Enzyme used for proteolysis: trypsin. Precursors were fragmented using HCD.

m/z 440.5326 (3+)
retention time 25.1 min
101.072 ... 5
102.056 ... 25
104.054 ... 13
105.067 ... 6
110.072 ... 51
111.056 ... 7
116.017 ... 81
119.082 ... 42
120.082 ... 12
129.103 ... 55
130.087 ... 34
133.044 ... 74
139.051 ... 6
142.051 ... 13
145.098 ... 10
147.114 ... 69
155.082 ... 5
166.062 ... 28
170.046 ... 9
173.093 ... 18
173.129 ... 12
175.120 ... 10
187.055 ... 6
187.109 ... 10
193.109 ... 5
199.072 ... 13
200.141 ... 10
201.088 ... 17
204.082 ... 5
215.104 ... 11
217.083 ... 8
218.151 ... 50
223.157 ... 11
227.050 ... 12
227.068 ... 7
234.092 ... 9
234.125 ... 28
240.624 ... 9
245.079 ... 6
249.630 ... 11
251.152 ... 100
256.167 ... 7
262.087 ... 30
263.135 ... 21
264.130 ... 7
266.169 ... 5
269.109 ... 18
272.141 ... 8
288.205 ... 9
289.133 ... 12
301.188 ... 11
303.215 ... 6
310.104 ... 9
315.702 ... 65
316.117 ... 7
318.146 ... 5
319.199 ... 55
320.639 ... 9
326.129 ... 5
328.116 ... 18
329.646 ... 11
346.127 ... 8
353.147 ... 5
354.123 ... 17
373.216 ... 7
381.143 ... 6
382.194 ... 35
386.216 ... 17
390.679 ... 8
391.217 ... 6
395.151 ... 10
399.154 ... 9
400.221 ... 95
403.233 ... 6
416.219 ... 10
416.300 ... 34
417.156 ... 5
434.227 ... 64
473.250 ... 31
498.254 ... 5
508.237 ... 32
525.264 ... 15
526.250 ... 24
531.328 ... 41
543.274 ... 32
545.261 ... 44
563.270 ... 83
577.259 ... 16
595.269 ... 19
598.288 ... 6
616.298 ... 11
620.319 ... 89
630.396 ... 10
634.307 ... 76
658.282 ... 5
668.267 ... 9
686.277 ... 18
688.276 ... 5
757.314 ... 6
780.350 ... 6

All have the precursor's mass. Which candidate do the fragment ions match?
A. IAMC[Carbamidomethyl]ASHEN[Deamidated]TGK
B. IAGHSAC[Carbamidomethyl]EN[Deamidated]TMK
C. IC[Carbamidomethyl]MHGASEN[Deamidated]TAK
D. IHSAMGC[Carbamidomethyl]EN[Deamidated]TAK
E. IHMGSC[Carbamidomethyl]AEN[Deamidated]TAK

Choice E (IHMGSC[Carbamidomethyl]AEN[Deamidated]TAK).

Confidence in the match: almost certain, 99%
Peak identities:
b2+: 251.152
y5+: 563.270
y6+: 634.307
C(cam) immonium: 133.044
y1+: 147.114
y4+: 434.227
y3+: 319.199
y1-H2O+: 129.103
H immonium: 110.072
y2+: 218.151
y5-H2O+: 545.261
b3+: 382.194
y1-NH3+: 130.087
b5-H2O+: 508.237
E immonium: 102.056
b5+: 526.250
b6+: 686.277
internal EN[Deamidated]T-H2O: 328.116
M immonium: 104.054
y6-H2O+: 616.298
y3-H2O+: 301.188
a2+: 223.157
y2-H2O+: 200.141
y4-H2O+: 416.219
b6-H2O+: 668.267
internal EN[Deamidated]T: 346.127
internal AEN[Deamidated]: 316.117
b7+: 757.314
internal HMG: 326.129
a5+: 498.254
a6+: 658.282